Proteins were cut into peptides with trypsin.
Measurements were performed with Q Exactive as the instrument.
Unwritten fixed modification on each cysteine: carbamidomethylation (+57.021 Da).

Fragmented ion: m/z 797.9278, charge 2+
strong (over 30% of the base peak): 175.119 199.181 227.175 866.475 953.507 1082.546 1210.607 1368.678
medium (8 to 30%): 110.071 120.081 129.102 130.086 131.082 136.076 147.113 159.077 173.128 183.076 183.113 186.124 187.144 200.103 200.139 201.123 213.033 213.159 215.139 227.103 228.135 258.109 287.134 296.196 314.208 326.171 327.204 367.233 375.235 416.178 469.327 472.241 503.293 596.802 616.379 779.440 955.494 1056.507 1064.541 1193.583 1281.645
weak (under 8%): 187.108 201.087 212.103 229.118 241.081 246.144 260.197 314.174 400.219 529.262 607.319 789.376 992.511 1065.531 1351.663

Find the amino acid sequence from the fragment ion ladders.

The precursor, m/z 797.9278 with charge state 2+, has neutral mass 1593.841 Da.

y ladder, read from the C-terminal end, beginning with water plus a proton (19.018):
y1 175.119: +156.101 = R
y3 375.235: +200.116 = possibly L/I + S, or T + V (order not shown)
y4 503.293: +128.058 = Q
y5 616.379: +113.086 = L/I
y6 779.440: +163.061 = Y
y7 866.475: +87.035 = S
y8 953.507: +87.032 = S
y9 1082.546: +129.039 = E
y10 1210.607: +128.061 = Q
y11 1281.645: +71.038 = A
y12 1368.678: +87.033 = S
Step from the last y ion to MH+: 226.17 = a mass that would fit L/I + L/I

b ladder from the N-terminus, baseline proton = 1.007:
b2 227.175: +226.168 = a mass that would fit L/I + L/I
b3 314.208: +87.033 = S

What the steps support is <gap 226.168>SAQESSYLQ<gap 200.116>R; they leave the rest open. L = Leu or Ile.

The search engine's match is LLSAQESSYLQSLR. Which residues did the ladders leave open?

LL accounts for the 226.168 gap (calc. 226.168).
SL accounts for the 200.116 gap (calc. 200.116).
Total: 1593.836 Da calculated, 1593.841 Da from the precursor.

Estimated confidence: very high
Fragment assignments:
int SA-28 131.08
Y immonium 136.08
int SA 159.08
int LS-28 173.13
y1 175.12
int LS-18 183.11
a2 199.18
int AQ 200.10
int LS 201.12
b2 227.18
int QE 258.11
int SAQ 287.13
b3-18 296.20
b3 314.21
b4-18 367.23
y3 375.24
int LSAQ 400.22
int SAQE 416.18
y4 503.29
y10-18^2+ 596.80
y5 616.38
y6 779.44
y7 866.48
y8 953.51
y9-18 1064.54
y9-17 1065.53
y9 1082.55
y10-17 1193.58
y10 1210.61
y11 1281.65
y12 1368.68